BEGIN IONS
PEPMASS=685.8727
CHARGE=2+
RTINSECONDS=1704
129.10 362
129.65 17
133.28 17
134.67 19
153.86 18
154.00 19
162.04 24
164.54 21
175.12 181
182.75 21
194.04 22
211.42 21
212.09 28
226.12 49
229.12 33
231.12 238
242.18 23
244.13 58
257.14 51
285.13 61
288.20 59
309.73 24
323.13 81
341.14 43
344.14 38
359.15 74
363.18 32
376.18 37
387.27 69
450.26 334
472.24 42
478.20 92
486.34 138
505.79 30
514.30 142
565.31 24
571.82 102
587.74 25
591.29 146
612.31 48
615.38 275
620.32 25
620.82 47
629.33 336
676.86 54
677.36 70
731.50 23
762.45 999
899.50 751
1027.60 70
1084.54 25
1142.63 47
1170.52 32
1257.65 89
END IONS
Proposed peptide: IN[+0.9840]DKHFEVVIR - near certain
Modifications: deamidation on N2
Formula: C62H99N17O18
Precursor error: -3.3 ppm
Taxon: Flavobacterium johnsoniae
Observed mass: 1369.731 Da
What each peak is: y1 at 175.12 | b2-NH3 at 212.09 | b2 at 229.12 | internal-DK at 244.13 | internal-HF-CO at 257.14 | internal-HF at 285.13 | y2 at 288.20 | b3 at 344.14 | internal-N[+0.9840]DK at 359.15 | internal-FEV at 376.18 | y3 at 387.27 | y7 2+ at 450.26 | b4 at 472.24 | y4 at 486.34 | y8-NH3 2+ at 505.79 | y8 2+ at 514.30 | y9 2+ at 571.82 | b5-H2O at 591.29 | y5 at 615.38 | y10-H2O 2+ at 620.32 | y10-NH3 2+ at 620.82 | y10 2+ at 629.33 | prec-H2O 2+ at 676.86 | prec-NH3 2+ at 677.36 | y6 at 762.45 | y7 at 899.50 | y8 at 1027.60 | y9 at 1142.63 | y10 at 1257.65

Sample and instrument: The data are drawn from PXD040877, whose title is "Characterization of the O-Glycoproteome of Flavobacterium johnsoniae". Taxonomy: Flavobacterium johnsoniae UW101. The sample: strain: UW101; material: soluble fraction; extract: SDS-PAGE gel bands, trypsin digest. Proteins were digested with trypsin. Data were collected on Orbitrap Fusion Lumos.